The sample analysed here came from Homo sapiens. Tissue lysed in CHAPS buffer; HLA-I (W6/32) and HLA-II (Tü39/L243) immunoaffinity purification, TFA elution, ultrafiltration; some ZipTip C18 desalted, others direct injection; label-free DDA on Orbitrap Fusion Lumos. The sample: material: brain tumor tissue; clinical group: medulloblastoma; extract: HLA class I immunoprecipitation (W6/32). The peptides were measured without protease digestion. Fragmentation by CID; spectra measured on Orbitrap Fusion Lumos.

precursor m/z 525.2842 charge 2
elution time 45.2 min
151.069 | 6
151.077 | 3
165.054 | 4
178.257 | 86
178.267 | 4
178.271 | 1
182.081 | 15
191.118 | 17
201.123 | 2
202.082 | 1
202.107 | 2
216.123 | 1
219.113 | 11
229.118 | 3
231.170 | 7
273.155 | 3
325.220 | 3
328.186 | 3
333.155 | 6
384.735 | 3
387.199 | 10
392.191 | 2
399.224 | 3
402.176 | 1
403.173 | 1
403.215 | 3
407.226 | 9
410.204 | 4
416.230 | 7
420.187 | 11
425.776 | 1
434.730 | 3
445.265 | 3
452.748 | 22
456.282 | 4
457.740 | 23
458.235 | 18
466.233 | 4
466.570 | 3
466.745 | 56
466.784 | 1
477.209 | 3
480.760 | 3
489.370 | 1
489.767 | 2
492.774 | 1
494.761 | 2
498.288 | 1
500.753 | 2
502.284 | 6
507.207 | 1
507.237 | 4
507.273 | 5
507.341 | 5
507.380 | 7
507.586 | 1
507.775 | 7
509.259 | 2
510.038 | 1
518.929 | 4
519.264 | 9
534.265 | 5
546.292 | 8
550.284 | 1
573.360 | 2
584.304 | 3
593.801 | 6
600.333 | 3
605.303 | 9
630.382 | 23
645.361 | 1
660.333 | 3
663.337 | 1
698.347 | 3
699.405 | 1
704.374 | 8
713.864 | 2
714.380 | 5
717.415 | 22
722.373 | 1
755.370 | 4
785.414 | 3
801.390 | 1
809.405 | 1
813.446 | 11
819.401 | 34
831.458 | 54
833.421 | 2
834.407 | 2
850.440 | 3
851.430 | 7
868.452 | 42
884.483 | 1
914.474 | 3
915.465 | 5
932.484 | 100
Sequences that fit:
  AFNSGKVDIV (prob. 99%)
Chemical formula: C47H76N12O15
Monoisotopic mass: 1048.5553 Da
Explained intensity: 59%
Bond coverage: 9 of 9
Neutral mass: 1048.554 Da
Residues the ladder does not order: none
Peak annotations:
a2: 191.118
int(DI-CO): 201.123
int(NS): 202.082
b2: 219.113
int(DI): 229.118
y2: 231.170
int(SGK): 273.155
y3-H2O: 328.186
b3: 333.155
int(NSGK): 387.199
a4: 392.191
b4-H2O: 402.176
y8-H2O++: 407.226
b8++: 410.204
y8++: 416.230
b4: 420.187
y4: 445.265
int(KVDI): 456.282
b9-H2O++: 457.740
b9-NH3++: 458.235
b9++: 466.745
b5: 477.209
y9-H2O++: 480.760
y9++: 489.767
y5: 573.360
b6: 605.303
y6: 630.382
y7-H2O: 699.405
b7: 704.374
y7: 717.415
b8-H2O: 801.390
y8-H2O: 813.446
b8: 819.401
y8: 831.458
b9-H2O: 914.474
b9-NH3: 915.465
b9: 932.484